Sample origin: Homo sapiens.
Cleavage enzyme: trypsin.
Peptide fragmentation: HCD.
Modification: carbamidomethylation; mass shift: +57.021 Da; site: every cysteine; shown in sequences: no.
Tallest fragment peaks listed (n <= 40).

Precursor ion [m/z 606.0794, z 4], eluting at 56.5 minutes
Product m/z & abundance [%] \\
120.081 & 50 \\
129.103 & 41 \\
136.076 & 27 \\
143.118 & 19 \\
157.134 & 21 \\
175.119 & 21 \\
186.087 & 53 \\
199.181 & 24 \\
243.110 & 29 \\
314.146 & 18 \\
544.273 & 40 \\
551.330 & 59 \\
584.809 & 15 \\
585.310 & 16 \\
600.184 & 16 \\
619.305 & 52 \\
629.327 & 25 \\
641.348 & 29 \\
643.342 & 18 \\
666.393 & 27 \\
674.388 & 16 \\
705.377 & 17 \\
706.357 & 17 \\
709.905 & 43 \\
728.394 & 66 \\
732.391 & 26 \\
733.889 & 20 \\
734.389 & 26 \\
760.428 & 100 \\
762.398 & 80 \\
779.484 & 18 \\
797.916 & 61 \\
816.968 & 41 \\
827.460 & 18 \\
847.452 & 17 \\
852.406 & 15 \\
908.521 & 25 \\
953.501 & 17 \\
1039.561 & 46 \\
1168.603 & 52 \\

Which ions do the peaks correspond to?
y1 = 175.119, y5 = 666.393, y6 = 779.484, y7 = 908.521, y8 = 1039.561, y9 = 1168.603, y9++ = 584.809, y10++ = 641.348, y12++ = 705.377, y13++ = 733.889, y14++ = 762.398, y15++ = 797.916, y16++ = 847.452, b6 = 629.327, b7 = 728.394, b8 = 827.460, a2 = 157.134, internal AGG = 186.087, internal AGGG = 243.110, Imm-Y = 136.076, y9++ 13C = 585.310, y13++ 13C = 734.389

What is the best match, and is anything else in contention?
AIKNDSVVAGGGAIEMELSKYLR, probability 0.99

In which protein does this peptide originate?
T-complex protein 1 subunit eta (CCT7, Q99832), residues 399 to 421.

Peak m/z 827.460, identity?
The identity of the m/z 827.460 peak is b8: the first 8 residues (AIKNDSVV), charge 1+.

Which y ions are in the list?
y1, y5, y6, y7, y8, y9, y10, y12, y13, y14, y15 and y16.